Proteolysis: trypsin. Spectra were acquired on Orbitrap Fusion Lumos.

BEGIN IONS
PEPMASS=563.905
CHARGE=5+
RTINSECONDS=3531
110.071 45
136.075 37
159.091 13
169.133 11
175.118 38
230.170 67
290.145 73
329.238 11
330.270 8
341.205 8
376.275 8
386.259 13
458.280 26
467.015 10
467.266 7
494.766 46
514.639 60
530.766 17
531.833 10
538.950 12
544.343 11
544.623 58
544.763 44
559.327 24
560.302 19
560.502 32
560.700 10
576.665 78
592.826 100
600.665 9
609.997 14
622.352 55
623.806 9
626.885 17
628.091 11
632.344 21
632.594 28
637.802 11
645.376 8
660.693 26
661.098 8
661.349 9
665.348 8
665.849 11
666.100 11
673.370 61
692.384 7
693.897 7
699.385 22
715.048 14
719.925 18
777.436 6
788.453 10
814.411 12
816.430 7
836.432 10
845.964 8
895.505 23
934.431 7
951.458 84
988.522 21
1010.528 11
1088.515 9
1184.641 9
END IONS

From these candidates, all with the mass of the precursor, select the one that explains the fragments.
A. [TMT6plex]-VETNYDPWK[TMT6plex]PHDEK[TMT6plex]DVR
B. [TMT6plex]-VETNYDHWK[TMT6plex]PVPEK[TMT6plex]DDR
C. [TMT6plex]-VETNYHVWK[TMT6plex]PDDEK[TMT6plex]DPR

Candidate B.

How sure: very strong, 99%
Assignments: 110.071 immonium H; 136.075 immonium Y; 159.091 immonium W; 175.118 y1; 230.170 tag ion; 290.145 y2; 329.238 b1; 458.280 b2; 494.766 y6(2+); 514.639 y9(3+); 544.343 WK[TMT6plex] internal; 544.623 b9(3+); 544.763 b7(2+); 559.327 b3; 560.302 prec-H2O(5+); 560.502 prec-NH3(5+); 560.700 prec-NH3(5+) iso1; 576.665 y10(3+); 592.826 y8(2+); 609.997 b11(3+); 622.352 y11(3+); 637.802 b8(2+); 645.376 a4; 660.693 y12(3+); 673.370 b4; 699.385 PEK[TMT6plex]D internal; 715.048 y13(3+); 814.411 PEK[TMT6plex]DD internal; 816.430 b9(2+); 836.432 b5; 895.505 PVPEK[TMT6plex]D internal; 934.431 b6-NH3; 951.458 b6; 988.522 y6; 1088.515 b7; 1184.641 y8